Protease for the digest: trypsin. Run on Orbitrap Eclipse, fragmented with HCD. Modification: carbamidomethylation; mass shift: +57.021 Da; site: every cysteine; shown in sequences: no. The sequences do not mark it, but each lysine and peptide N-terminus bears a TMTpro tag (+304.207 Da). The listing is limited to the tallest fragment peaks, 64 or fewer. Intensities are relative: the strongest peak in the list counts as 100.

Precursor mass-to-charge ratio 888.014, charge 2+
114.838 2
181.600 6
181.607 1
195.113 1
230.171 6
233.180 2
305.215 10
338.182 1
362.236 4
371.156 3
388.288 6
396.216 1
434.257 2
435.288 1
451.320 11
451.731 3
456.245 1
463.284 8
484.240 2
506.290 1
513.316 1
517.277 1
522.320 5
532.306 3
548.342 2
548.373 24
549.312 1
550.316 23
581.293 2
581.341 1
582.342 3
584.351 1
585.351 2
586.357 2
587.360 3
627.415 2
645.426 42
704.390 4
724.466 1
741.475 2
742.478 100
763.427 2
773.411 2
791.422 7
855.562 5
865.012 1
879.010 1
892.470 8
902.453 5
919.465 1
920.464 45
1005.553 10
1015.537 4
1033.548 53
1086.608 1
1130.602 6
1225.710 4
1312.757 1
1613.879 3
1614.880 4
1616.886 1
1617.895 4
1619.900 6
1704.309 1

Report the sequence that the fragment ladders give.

The precursor ion at m/z 888.014 carries charge 2+, so its neutral mass is 1774.013 Da.

The y ions, taken from the C-terminus, build up from water plus a proton (19.018):
y1 451.320: +432.302 = K(+304.21)
y2 548.373: +97.053 = P
y3 645.426: +97.053 = P
y4 742.478: +97.052 = P
y5 855.562: +113.084 = L/I
y(n) 1225.710: +370.148 = residues left unassigned
Final y -> MH+: 549.31 = residues left unassigned

With a proton (1.007) as the starting point, the b ladder from the N-terminus reads:
b1 362.236: +361.229 = G with the terminal +304.21
b2 463.284: +101.048 = T
b3 550.316: +87.032 = S
b5 704.390: +154.074 = maybe G + P; order not shown
b6 791.422: +87.032 = S
b7 920.464: +129.042 = E
b8 1033.548: +113.084 = L/I
b9 1130.602: +97.054 = P
Subtract the last b ion from the whole peptide (MH+, less water): 626.41 = residues left unassigned

Together the steps give GTS{154.074}SELPPPK, with each open stretch written as its mass. L stands for leucine or isoleucine, which have the same mass.

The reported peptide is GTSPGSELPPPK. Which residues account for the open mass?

154.074: PG, 154.074 by calculation
Total: 1774.012 Da calculated, 1774.013 Da from the precursor.

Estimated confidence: 0.99
What each peak is: 195.113 int(PP); 305.215 tag ion; 362.236 b1; 371.156 int(PGSE); 435.288 a2; 451.320 y1; 463.284 b2; 484.240 int(PGSEL); 522.320 a3; 532.306 b3-H2O; 548.373 y2; 550.316 b3; 581.293 int(PGSELP); 627.415 y3-H2O; 645.426 y3; 704.390 b5; 724.466 y4-H2O; 742.478 y4; 763.427 a6; 773.411 b6-H2O; 791.422 b6; 855.562 y5; 879.010 parent-H2O^2; 892.470 a7; 902.453 b7-H2O; 920.464 b7; 1005.553 a8; 1015.537 b8-H2O; 1033.548 b8; 1130.602 b9; 1225.710 y9